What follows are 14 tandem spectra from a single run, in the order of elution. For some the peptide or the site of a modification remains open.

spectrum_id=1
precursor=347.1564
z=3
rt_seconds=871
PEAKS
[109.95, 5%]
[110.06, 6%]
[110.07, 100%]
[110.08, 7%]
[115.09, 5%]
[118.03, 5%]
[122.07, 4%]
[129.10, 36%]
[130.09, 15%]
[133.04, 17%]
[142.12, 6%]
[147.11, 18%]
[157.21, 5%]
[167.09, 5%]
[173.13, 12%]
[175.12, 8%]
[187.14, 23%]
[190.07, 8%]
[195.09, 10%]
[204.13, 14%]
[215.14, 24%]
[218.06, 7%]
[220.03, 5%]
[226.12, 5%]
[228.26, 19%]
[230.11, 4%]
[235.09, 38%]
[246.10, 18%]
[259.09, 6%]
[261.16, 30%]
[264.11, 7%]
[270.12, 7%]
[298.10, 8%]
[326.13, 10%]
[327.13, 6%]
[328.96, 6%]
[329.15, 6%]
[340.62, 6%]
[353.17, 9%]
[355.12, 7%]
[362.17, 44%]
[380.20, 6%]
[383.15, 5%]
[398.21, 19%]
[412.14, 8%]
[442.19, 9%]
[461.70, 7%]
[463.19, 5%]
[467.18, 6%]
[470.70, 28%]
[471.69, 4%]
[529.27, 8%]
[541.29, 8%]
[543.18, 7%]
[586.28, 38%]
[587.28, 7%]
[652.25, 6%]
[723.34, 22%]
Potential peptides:
  VGC(cam)HGMHGGK - 0.99
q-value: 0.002
Precursor neutral mass: 1038.447 Da
Peak identities: 147.11 (y1 +K); 204.13 (y2 +G); 261.16 (y3 +G); 398.21 (y4 +H); 529.27 (y5 +M); 586.28 (y6 +G); 723.34 (y7 +H); 362.17 (y7++); 442.19 (y8++ +C(cam)); 470.70 (y9++ +G); 130.09 (y1-NH3); 380.20 (y4-H2O); 129.10 (a2); 167.09 (int. HG-CO); 190.07 (int. GC(cam)-CO); 195.09 (int. HG); 218.06 (int. GC(cam)); 298.10 (int. C(cam)H); 326.13 (int. HGM); 355.12 (int. GC(cam)H); 383.15 (int. GMHG); 412.14 (int. GC(cam)HG); 463.19 (int. HGMH); 110.07 (immonium H); 133.04 (immonium C(cam))

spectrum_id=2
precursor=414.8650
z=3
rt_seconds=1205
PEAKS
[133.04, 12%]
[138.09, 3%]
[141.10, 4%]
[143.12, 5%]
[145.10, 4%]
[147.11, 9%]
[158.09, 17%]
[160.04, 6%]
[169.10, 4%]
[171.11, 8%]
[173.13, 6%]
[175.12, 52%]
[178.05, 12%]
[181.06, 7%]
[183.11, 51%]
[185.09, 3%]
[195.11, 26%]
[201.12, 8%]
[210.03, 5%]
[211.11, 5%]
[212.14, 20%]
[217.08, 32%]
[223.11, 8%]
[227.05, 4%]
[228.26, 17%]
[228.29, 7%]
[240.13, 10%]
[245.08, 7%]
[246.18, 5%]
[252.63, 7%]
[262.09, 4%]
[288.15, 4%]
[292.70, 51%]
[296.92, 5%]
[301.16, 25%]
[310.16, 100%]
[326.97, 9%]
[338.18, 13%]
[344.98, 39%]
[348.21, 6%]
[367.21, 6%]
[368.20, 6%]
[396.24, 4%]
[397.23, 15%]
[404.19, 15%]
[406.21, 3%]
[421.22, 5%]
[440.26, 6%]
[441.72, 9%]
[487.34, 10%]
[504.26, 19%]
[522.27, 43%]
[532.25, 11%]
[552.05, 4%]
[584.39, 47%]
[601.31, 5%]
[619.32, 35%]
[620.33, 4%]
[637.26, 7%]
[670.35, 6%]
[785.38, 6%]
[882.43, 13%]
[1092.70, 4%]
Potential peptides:
  VTC(cam)PDTEGHVK - 0.90
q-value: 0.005
Precursor neutral mass: 1241.573 Da
Peak identities: 147.11 (y1 +K); 246.18 (y2 +V); 440.26 (y4 +GH); 670.35 (y6 +TE); 785.38 (y7 +D); 882.43 (y8 +P); 441.72 (y8++); 201.12 (b2 +VT); 183.11 (b2-H2O); 173.13 (a2); 133.04 (immonium C(cam))

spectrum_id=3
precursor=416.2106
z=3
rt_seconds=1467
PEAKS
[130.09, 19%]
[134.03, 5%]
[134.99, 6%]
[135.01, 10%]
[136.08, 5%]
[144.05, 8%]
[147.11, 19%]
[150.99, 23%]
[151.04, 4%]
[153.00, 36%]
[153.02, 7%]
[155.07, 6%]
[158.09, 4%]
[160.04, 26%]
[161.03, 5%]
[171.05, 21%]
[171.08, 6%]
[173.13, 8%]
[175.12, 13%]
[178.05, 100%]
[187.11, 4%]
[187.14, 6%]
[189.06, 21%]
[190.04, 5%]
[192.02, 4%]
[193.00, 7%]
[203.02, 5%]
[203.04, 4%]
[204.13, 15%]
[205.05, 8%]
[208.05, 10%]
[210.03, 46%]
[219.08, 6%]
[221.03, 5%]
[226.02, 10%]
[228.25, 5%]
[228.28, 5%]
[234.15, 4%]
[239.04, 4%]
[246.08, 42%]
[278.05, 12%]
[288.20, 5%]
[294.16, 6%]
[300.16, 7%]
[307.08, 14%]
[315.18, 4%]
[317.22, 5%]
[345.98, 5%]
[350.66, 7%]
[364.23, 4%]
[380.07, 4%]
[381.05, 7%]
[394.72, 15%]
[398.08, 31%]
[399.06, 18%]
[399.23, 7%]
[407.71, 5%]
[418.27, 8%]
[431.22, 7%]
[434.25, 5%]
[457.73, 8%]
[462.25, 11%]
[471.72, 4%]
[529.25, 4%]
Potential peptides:
  (cam)-RTFHDDLASK - 0.30
Precursor neutral mass: 1245.610 Da
Peak identities: 147.11 (y1 +K); 234.15 (y2 +S); 418.27 (y4 +LA); 315.18 (b2 +(cam)-RT); 158.09 (b2++); 462.25 (b3 +F); 300.16 (b4++ +H); 471.72 (b7++ +DDL); 130.09 (y1-NH3); 457.73 (y8-H2O++); 434.25 (a3)

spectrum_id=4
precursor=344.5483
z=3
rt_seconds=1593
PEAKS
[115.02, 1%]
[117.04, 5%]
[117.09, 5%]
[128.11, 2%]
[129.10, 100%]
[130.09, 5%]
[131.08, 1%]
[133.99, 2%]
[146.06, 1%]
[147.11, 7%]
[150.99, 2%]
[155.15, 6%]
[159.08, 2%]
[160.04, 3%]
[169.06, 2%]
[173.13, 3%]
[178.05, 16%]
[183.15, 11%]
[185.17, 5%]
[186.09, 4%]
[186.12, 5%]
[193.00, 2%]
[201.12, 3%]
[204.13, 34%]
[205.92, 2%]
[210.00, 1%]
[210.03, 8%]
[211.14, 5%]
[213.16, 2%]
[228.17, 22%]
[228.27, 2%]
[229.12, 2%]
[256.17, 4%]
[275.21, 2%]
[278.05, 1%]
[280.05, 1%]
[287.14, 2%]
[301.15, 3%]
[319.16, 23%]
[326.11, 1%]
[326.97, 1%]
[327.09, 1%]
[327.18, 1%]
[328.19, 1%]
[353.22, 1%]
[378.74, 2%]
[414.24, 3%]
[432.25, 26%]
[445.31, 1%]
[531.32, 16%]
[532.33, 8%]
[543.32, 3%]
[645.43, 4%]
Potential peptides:
  VTGQISGLKK picked at isotope +1 - 0.80
Precursor neutral mass: 1030.623 Da (M+1 peak)
Peak identities: 147.11 (y1 +K); 275.21 (y2 +K); 445.31 (y4 +GL); 645.43 (y6 +IS); 201.12 (b2 +VT); 129.10 (y1-H2O); 130.09 (y1-NH3); 378.74 (y7-NH3++); 173.13 (a2)

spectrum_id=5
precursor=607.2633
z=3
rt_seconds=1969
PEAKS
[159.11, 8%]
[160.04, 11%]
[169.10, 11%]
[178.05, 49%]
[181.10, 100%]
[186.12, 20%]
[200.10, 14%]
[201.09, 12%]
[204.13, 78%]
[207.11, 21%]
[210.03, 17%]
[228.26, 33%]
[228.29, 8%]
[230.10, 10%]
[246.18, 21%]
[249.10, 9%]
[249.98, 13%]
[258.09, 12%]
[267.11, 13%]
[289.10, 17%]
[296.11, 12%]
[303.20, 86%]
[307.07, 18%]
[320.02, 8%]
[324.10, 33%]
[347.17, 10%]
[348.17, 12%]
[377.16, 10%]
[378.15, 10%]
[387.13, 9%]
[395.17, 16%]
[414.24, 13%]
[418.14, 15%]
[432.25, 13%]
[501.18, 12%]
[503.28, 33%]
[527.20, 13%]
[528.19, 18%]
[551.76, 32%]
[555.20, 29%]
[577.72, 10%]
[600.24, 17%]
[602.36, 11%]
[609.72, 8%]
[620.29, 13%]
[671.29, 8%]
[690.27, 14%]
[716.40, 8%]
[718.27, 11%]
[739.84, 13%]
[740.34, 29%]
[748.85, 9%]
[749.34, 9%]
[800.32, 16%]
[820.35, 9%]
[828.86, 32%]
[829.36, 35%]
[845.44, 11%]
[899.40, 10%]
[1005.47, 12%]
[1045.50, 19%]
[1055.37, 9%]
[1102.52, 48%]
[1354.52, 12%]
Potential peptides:
  YC(cam)QEHPC(cam)ENVAEVK(cam) - 0.75
Precursor neutral mass: 1818.768 Da
Peak identities: 204.13 (y1 +K(cam)); 303.20 (y2 +V); 432.25 (y3 +E); 503.28 (y4 +A); 602.36 (y5 +V); 716.40 (y6 +N); 845.44 (y7 +E); 1005.47 (y8 +C(cam)); 1102.52 (y9 +P); 551.76 (y9++); 620.29 (y10++ +H); 748.85 (y12++ +QE); 828.86 (y13++ +C(cam)); 324.10 (b2 +YC(cam)); 718.27 (b5 +QEH); 609.72 (b9++); 186.12 (y1-H2O); 414.24 (y3-H2O); 739.84 (y12-H2O++); 740.34 (y12-NH3++); 820.35 (y13-NH3++); 800.32 (b13-NH3++); 296.11 (a2); 690.27 (a5); 201.09 (int. AE); 230.10 (int. PC(cam)-CO); 249.10 (int. EH-H2O); 258.09 (int. PC(cam)); 267.11 (int. EH); 289.10 (int. C(cam)Q); 377.16 (int. QEH-H2O); 387.13 (int. PC(cam)E); 395.17 (int. QEH); 501.18 (int. PC(cam)EN); 555.20 (int. C(cam)QEH); 600.24 (int. PC(cam)ENV); 671.29 (int. PC(cam)ENVA); 749.34 (y12++ isotope); 829.36 (y13++ isotope)

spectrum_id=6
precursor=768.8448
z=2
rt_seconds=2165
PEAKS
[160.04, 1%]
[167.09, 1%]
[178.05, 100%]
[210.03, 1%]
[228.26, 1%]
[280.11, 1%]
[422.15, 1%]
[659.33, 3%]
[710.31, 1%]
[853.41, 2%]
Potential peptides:
  C(cam)FNYVH(cam)PSHYR - 0.35
Precursor neutral mass: 1535.675 Da
Peak identities: 659.33 (y5); 853.41 (y6 +H(cam)); 422.15 (b3 +C(cam)FN); 280.11 (a2)

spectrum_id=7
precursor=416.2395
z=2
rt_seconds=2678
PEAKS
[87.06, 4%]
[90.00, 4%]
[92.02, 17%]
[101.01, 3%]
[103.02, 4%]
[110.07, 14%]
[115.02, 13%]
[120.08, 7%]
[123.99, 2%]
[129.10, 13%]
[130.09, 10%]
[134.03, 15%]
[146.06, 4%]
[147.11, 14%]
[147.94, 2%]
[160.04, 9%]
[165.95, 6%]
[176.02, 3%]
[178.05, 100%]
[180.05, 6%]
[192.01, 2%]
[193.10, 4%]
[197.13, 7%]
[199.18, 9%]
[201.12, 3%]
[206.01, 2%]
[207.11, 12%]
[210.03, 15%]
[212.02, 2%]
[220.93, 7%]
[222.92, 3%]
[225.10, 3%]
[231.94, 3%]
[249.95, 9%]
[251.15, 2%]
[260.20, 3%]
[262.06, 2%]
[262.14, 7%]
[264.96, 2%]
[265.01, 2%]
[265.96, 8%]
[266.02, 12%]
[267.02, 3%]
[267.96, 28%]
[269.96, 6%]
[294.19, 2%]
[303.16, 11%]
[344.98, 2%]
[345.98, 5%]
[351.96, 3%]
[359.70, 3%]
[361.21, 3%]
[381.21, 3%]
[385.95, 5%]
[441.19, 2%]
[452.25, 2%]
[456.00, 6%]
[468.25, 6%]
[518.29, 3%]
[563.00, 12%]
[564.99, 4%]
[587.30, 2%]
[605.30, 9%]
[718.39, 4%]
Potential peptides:
  LLHSSFK - 0.99
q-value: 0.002
Precursor neutral mass: 830.464 Da
Peak identities: 147.11 (y1 +K); 294.19 (y2 +F); 381.21 (y3 +S); 468.25 (y4 +S); 605.30 (y5 +H); 303.16 (y5++); 718.39 (y6 +L); 359.70 (y6++); 129.10 (y1-H2O); 130.09 (y1-NH3); 587.30 (y5-H2O); 199.18 (a2); 110.07 (immonium H); 120.08 (immonium F)

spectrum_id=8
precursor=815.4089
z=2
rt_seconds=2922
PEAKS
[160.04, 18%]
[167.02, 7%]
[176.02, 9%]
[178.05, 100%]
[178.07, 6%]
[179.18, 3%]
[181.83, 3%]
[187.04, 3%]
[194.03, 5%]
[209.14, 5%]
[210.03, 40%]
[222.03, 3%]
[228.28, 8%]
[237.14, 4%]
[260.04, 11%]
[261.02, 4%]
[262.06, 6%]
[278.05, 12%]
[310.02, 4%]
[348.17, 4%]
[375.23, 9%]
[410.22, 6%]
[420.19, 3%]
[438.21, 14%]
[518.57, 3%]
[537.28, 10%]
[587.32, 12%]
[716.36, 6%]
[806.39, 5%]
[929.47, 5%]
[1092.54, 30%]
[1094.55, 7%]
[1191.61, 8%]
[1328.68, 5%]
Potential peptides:
  ATQHVYNVEPDLSR picked at isotope +1 - 0.99
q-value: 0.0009
Precursor neutral mass: 1628.803 Da (M+1 peak)
Peak identities: 375.23 (y3 +LSR); 587.32 (y5 +PD); 716.36 (y6 +E); 929.47 (y8 +NV); 1092.54 (y9 +Y); 1191.61 (y10 +V); 1328.68 (y11 +H); 438.21 (b4); 537.28 (b5 +V); 410.22 (a4); 806.39 (precursor-NH3++)

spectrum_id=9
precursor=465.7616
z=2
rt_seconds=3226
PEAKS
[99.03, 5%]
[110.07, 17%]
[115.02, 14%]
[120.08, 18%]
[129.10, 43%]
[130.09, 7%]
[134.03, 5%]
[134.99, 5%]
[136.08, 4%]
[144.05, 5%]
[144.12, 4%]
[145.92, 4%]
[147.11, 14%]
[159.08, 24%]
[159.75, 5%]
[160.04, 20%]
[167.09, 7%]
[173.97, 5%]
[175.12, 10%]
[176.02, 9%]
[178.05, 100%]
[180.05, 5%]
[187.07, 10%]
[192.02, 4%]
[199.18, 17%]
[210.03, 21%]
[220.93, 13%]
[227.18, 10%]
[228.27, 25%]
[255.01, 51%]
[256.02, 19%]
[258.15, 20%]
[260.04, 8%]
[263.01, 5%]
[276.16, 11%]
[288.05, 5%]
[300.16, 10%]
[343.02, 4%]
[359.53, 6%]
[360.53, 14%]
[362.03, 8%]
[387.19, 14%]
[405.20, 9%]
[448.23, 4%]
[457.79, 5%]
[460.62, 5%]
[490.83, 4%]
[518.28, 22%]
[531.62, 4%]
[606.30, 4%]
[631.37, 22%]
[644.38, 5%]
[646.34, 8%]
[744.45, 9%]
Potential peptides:
  DAIIIEEK - 0.99
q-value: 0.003
Precursor neutral mass: 929.509 Da
Peak identities: 147.11 (y1 +K); 276.16 (y2 +E); 405.20 (y3 +E); 518.28 (y4 +I); 631.37 (y5 +I); 744.45 (y6 +I); 187.07 (b2 +DA); 300.16 (b3 +I); 129.10 (y1-H2O); 130.09 (y1-NH3); 258.15 (y2-H2O); 387.19 (y3-H2O); 159.08 (a2)

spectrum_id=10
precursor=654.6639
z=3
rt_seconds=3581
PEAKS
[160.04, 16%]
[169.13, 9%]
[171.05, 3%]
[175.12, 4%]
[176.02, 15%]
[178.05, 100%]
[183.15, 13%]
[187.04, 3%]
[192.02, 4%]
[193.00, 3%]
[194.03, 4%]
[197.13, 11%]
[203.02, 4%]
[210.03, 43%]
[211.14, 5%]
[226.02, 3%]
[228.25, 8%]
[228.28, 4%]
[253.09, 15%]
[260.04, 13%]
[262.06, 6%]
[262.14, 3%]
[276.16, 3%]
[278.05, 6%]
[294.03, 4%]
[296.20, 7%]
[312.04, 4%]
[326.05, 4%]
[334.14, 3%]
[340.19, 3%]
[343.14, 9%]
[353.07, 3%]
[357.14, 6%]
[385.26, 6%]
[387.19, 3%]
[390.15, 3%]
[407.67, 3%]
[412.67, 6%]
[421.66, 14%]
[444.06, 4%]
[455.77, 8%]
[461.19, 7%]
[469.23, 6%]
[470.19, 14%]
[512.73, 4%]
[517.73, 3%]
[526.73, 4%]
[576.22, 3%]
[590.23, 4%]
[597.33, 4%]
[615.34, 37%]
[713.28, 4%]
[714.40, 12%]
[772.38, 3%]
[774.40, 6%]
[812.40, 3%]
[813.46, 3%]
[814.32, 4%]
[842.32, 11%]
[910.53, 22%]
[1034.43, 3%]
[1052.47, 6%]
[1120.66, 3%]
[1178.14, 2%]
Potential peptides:
  DHHEGHEPLPVVPLEEK - 0.99
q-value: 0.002
Precursor neutral mass: 1960.970 Da
Peak identities: 276.16 (y2 +EK); 615.34 (y5 +PLE); 714.40 (y6 +V); 813.46 (y7 +V); 910.53 (y8 +P); 455.77 (y8++); 1120.66 (y10 +PL); 253.09 (b2 +DH); 390.15 (b3 +H); 576.22 (b5 +EG); 713.28 (b6 +H); 357.14 (b6++); 842.32 (b7 +E); 421.66 (b7++); 470.19 (b8++ +P); 1052.47 (b9 +L); 526.73 (b9++); 387.19 (y3-H2O); 597.33 (y5-H2O); 461.19 (b8-H2O++); 1034.43 (b9-H2O); 517.73 (b9-H2O++); 814.32 (a7); 296.20 (int. PVV); 340.19 (int. EPL); 469.23 (int. PLEE)

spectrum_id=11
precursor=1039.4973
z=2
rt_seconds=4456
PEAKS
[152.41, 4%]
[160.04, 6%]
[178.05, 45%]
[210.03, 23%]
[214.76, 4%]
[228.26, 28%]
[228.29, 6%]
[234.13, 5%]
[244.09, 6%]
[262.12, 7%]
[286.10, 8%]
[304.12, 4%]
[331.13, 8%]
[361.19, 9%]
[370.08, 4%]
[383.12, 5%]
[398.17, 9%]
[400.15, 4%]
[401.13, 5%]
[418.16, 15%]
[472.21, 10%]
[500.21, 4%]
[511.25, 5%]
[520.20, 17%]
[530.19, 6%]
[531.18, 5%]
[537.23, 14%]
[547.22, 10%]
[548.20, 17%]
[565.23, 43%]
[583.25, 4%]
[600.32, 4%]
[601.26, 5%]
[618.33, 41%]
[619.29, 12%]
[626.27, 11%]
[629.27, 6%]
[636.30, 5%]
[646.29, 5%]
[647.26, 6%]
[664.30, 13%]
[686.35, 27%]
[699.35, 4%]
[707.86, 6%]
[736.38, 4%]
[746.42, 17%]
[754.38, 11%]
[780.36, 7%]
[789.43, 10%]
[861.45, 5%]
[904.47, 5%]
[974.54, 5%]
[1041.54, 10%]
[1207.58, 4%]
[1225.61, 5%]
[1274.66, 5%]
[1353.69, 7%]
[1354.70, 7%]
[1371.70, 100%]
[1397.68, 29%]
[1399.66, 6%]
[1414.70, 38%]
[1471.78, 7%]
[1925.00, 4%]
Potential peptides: unidentified
Precursor neutral mass: 2076.980 Da

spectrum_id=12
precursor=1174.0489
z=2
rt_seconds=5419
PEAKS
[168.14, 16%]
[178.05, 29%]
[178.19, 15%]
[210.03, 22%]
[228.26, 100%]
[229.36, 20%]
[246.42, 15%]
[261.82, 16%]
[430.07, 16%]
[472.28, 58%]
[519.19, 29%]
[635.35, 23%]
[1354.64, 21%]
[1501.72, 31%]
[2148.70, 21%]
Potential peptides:
  C(cam)ATDAVQVFGGAGFNSEYPVEK picked at isotope +1 - 0.60
Precursor neutral mass: 2346.083 Da (M+1 peak)
Peak identities: 472.28 (y4); 635.35 (y5 +Y); 1354.64 (y13); 1501.72 (y14 +F); 519.19 (b5)

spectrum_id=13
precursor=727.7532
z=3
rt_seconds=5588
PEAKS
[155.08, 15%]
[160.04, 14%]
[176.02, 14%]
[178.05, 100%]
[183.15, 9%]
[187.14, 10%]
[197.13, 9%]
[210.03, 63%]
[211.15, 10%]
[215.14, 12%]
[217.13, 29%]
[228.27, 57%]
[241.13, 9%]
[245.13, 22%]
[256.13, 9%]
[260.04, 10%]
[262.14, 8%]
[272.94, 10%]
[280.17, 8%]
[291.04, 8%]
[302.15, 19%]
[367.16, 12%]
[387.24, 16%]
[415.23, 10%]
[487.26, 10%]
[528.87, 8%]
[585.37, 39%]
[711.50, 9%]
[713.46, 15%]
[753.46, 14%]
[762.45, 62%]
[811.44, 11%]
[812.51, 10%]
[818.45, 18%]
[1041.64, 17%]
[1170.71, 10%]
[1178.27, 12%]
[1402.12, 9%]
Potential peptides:
  IGPFLEPSAVQTQVKPILDK picked at isotope +1 - 0.90
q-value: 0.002
Precursor neutral mass: 2180.238 Da (M+1 peak)
Peak identities: 262.14 (y2 +DK); 585.37 (y5 +PIL); 713.46 (y6 +K); 1041.64 (y9 +TQV); 762.45 (y14++); 415.23 (b4); 753.46 (y14-H2O++); 818.45 (y15-NH3++); 387.24 (a4); 256.13 (int. PSA); 302.15 (int. GPF); 487.26 (int. PFLE)

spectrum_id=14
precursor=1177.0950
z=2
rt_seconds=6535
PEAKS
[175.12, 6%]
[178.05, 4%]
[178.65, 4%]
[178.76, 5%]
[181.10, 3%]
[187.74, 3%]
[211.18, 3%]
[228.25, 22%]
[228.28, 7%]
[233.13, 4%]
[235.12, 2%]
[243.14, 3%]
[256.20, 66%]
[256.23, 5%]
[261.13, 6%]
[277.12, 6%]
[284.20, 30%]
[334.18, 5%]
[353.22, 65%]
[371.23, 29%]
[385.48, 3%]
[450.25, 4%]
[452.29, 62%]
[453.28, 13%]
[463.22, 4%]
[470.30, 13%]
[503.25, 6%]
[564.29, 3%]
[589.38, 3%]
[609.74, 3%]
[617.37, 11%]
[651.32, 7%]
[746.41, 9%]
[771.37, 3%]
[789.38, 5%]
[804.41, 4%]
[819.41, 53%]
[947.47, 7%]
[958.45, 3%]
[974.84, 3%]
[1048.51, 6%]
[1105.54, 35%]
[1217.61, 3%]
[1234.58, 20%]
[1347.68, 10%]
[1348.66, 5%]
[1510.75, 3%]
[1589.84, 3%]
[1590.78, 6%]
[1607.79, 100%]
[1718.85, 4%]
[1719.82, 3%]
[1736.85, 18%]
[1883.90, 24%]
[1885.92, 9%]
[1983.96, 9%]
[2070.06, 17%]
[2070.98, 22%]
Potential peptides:
  (cam)-IISVFEPYLEGTQPASNFQR - 0.75
Precursor neutral mass: 2352.175 Da
Peak identities: 175.12 (y1 +R); 450.25 (y3 +FQ); 564.29 (y4 +N); 651.32 (y5 +S); 819.41 (y7 +PA); 947.47 (y8 +Q); 1048.51 (y9 +T); 1105.54 (y10 +G); 1234.58 (y11 +E); 1347.68 (y12 +L); 1510.75 (y13 +Y); 1607.79 (y14 +P); 804.41 (y14++); 1736.85 (y15 +E); 1883.90 (y16 +F); 284.20 (b2 +(cam)-II); 371.23 (b3 +S); 470.30 (b4 +V); 617.37 (b5 +F); 746.41 (b6 +E); 1590.78 (y14-NH3); 1719.82 (y15-NH3); 353.22 (b3-H2O); 452.29 (b4-H2O); 1885.92 (b17-H2O); 256.20 (a2); 233.13 (int. PY-CO); 261.13 (int. PY); 277.12 (int. FE); 334.18 (int. SVF); 463.22 (int. SVFE); 503.25 (int. EPYL)

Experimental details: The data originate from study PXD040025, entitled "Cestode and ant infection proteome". Organism of origin: Temnothorax nylanderi. The digest was prepared with trypsin. Fragmentation was carried out by HCD, with Q Exactive HF as the instrument.